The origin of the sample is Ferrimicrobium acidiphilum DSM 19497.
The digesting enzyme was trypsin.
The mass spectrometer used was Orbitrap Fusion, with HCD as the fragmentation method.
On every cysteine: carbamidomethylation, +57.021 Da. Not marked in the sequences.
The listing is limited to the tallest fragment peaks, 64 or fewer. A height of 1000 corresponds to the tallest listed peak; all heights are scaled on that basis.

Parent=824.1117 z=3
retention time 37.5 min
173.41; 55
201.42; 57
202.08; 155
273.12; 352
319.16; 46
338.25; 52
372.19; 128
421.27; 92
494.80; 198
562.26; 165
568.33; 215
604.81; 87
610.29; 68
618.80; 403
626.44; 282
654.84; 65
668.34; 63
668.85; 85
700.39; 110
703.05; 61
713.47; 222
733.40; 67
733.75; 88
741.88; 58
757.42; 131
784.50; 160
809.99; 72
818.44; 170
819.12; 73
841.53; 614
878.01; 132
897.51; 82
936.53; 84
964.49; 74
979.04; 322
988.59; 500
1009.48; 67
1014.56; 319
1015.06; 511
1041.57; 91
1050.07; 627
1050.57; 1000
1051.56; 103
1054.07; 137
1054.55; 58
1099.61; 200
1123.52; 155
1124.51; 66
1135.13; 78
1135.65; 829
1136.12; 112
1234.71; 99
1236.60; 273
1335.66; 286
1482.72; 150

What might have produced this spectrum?
SNAVAASDHGVNLVFFGASPILRK
Certainty: 99%

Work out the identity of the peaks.
ion	m/z
y5	626.44
y6 +S	713.47
y7 +A	784.50
y8 +G	841.53
y8++	421.27
y9 +F	988.59
y9++	494.80
y10 +F	1135.65
y10++	568.33
y16++	878.01
y18++ +SD	979.04
y19++ +A	1014.56
y20++ +A	1050.07
y21++ +V	1099.61
y21+++	733.40
y22++ +A	1135.13
b2 +SN	202.08
b3 +A	273.12
b4 +V	372.19
b12	1123.52
b12++	562.26
b13 +L	1236.60
b13++	618.80
b14 +V	1335.66
b14++	668.34
b15 +F	1482.72
y20-NH3++	1041.57
b13-NH3++	610.29
precursor-NH3+++	818.44
b14++ 13C	668.85
y19++ 13C	1015.06
y20++ 13C	1050.57